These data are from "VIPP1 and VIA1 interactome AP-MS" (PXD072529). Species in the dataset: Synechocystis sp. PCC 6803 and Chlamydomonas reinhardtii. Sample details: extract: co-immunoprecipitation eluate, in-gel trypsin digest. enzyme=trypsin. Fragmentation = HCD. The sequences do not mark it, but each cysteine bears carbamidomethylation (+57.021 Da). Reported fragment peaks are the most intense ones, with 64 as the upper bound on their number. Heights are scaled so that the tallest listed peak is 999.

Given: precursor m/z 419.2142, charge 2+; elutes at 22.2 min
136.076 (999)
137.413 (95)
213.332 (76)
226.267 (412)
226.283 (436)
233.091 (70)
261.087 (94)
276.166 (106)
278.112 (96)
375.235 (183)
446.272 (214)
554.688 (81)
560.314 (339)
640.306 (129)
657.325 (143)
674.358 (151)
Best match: YNNAVTR - 0.99
Modifications: none; Molecular formula: C35H56N12O12; Share of listed intensity explained: 64%; Bonds covered: 5 of 6; Protein's organism: Chlamydomonas reinhardtii; Neutral mass: 836.414 Da; Residues the ladder does not order: T6-R7
Identified fragments: {"imm. Y": 136.076, "b2-NH3": 261.087, "y2": 276.166, "b2": 278.112, "y3": 375.235, "y4": 446.272, "y5": 560.314, "y6-NH3": 657.325, "y6": 674.358}